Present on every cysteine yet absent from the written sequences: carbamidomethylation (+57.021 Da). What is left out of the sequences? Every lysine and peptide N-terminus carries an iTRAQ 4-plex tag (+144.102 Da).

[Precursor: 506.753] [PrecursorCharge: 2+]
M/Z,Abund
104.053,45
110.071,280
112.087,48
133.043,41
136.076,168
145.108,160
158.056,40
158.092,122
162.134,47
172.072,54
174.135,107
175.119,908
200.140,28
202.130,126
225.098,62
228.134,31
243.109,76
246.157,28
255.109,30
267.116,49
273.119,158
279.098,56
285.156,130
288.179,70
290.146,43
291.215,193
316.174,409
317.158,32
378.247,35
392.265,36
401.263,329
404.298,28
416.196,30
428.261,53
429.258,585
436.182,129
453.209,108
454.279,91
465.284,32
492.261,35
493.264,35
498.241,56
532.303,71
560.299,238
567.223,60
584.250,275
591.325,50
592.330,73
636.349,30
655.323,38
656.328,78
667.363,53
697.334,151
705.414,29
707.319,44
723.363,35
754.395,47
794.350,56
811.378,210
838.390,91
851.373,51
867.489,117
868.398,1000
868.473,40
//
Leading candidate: GNIMYDR
Match confidence: 99%
Modifications: only the fixed ones
Elemental formula: C40[13C]3H69N12[15N]O13S
Bonds covered: 6 of 6
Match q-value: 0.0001
Peptide ends: one end was not made by the enzyme
Fragment matches:
mz,ion
104.053,imm. M
112.087,imm. R-NH3
136.076,imm. Y
145.108,whole tag
158.092,y_1-NH3
174.135,a_1
175.119,y_1
200.140,internal NI-CO
202.130,b_1
228.134,internal NI
273.119,y_2-NH3
279.098,internal YD
288.179,a_2
290.146,y_2
316.174,b_2
401.263,a_3
429.258,b_3
436.182,y_3-NH3
453.209,y_3
498.241,parent-NH3(2+)
532.303,a_4
560.299,b_4
567.223,y_4-NH3
584.250,y_4
697.334,y_5
723.363,b_5
794.350,y_6-NH3
811.378,y_6
838.390,b_6

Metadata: Species of origin: Mus musculus. Conditions of this sample: material: sperm; itraq mix: Cmtm4 knockout and wild type. Proteins were proteolysed with trypsin. Spectra from Q Exactive.